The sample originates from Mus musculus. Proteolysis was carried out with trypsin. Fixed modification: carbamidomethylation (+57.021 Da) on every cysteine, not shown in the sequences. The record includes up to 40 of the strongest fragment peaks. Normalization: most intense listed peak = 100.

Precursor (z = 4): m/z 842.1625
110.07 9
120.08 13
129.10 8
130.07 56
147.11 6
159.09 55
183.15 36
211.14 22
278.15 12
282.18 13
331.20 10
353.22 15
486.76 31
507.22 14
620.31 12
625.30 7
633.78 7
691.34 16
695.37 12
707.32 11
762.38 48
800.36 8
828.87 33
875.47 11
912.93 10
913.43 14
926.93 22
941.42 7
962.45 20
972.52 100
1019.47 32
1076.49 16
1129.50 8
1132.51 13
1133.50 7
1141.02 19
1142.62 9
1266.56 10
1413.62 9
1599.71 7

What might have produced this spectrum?
DFRDYLMSTHFWGPVANWGLPIAAINDMK
Confidence in the match: near certain, 99%

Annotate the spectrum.
147.11 (y1), 278.15 (y2), 507.22 (y4), 620.31 (y5), 691.34 (y6), 762.38 (y7), 875.47 (y8), 972.52 (y9), 486.76 (y9(2+)), 1142.62 (y11), 941.42 (b7), 1129.50 (b9), 1266.56 (b10), 633.78 (b10(2+)), 1413.62 (b11), 707.32 (b11(2+)), 1599.71 (b12), 800.36 (b12(2+)), 828.87 (b13(2+)), 926.93 (b15(2+)), 962.45 (b16(2+)), 1019.47 (b17(2+)), 1141.02 (b19(2+)), 129.10 (y1-H2O), 1132.51 (b19-NH3(2+)), 913.43 (a7), 183.15 (internal-LP-CO), 211.14 (internal-LP), 282.18 (internal-PIA), 353.22 (internal-PIAA), 110.07 (immonium H), 120.08 (immonium F), 159.09 (immonium W)

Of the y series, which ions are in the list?
y1, y2, y4, y5, y6, y7, y8, y9 and y11.